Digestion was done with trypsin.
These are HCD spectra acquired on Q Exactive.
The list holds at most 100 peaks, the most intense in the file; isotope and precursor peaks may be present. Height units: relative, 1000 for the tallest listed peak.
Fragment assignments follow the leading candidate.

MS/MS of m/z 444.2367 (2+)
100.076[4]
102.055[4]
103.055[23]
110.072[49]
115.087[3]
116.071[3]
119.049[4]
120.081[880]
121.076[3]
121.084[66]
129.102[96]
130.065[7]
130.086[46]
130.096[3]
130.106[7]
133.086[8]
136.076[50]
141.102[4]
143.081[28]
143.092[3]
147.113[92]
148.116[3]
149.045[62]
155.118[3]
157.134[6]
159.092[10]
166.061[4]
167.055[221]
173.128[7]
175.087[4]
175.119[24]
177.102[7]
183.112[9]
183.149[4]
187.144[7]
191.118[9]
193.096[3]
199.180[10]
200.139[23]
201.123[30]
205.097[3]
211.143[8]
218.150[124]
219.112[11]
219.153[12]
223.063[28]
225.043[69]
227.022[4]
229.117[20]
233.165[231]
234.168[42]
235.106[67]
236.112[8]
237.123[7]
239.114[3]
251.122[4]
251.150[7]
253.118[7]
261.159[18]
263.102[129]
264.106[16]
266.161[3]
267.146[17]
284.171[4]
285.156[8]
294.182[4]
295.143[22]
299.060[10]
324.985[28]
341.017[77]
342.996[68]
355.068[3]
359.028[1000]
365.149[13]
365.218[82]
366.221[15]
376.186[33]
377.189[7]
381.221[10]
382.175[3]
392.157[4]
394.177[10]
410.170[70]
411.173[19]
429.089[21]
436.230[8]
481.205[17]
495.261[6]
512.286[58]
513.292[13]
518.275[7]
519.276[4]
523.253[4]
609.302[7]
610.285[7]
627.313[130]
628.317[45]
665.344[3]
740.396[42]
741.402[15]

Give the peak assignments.
147.113 → y1
218.150 → y2
365.218 → y3
512.286 → y4
627.313 → y5
740.396 → y6
261.159 → b2
376.186 → b3
523.253 → b4
129.102 → y1-H2O
130.086 → y1-NH3
200.139 → y2-H2O
201.123 → y2-NH3
495.261 → y4-NH3
609.302 → y5-H2O
610.285 → y5-NH3
233.165 → a2
191.118 → internal FA-CO
219.112 → internal FA
229.117 → internal ID
235.106 → internal DF-CO
263.102 → internal DF
267.146 → internal FF-CO
295.143 → internal FF
410.170 → internal DFF
481.205 → internal DFFA
120.081 → imm(F)
121.084 → imm(F) 13C
148.116 → y1 13C
219.153 → y2 13C
234.168 → a2 13C
236.112 → internal DF-CO 13C
264.106 → internal DF 13C
366.221 → y3 13C
377.189 → b3 13C
411.173 → internal DFF 13C
513.292 → y4 13C
628.317 → y5 13C
741.402 → y6 13C

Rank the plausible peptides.
  FIDFFAK [99%]

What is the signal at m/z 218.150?
m/z 218.150 is due to y2, that is, the last 2 residues (AK), charge 1+.